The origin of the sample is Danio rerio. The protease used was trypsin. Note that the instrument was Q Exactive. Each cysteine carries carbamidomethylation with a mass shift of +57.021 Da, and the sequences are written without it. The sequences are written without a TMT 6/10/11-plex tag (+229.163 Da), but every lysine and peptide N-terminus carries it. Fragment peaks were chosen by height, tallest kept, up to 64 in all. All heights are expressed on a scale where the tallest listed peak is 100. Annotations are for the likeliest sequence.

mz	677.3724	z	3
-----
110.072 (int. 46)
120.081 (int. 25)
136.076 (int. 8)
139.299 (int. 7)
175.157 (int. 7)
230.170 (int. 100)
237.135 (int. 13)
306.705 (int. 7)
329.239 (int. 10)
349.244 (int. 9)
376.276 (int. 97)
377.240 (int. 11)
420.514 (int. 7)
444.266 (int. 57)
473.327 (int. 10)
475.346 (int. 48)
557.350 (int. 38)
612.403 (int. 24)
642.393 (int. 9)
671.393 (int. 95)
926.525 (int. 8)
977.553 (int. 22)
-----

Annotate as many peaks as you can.
- 376.276: y1
- 475.346: y2
- 612.403: y3
- 306.705: y3++
- 329.239: b1
- 444.266: b2
- 557.350: b3
- 671.393: b4
- 237.135: internal VH
- 110.072: imm(H)
- 120.081: imm(F)
- 230.170: whole tag

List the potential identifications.
1) VDINPASMFDVHVK: confident

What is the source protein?
Glycogen phosphorylase, liver form isoform X2 (pygl, A0AC58H0W7), residues 565 to 578.

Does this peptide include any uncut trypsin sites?
No, none.